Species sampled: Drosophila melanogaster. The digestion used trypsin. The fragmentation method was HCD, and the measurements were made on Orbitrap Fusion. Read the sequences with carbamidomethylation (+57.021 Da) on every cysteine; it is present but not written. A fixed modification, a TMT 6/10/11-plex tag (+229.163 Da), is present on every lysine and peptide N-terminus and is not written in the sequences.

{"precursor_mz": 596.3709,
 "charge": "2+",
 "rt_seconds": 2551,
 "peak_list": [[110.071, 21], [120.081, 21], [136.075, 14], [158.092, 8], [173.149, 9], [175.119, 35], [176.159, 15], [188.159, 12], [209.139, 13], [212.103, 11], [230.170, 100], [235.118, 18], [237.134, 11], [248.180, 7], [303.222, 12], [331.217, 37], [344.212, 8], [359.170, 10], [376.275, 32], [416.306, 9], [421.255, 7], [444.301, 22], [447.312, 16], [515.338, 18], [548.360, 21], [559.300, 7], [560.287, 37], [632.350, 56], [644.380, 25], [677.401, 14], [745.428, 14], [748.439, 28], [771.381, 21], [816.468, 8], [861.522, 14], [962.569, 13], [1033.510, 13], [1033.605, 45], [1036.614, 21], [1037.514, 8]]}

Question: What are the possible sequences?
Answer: TIAETAK
How sure: 95%
Competing matches: none

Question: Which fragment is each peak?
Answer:
230.17,whole tag
303.22,a1
331.22,b1
376.28,y1
416.31,a2
444.30,b2
447.31,y2
515.34,b3
548.36,y3
644.38,b4
677.40,y4
745.43,b5
748.44,y5
816.47,b6
861.52,y6

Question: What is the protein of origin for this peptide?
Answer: Caprin homolog (Capr, Q9I7D3), residues 194 to 200 (not unique: other genes encoding it, 1).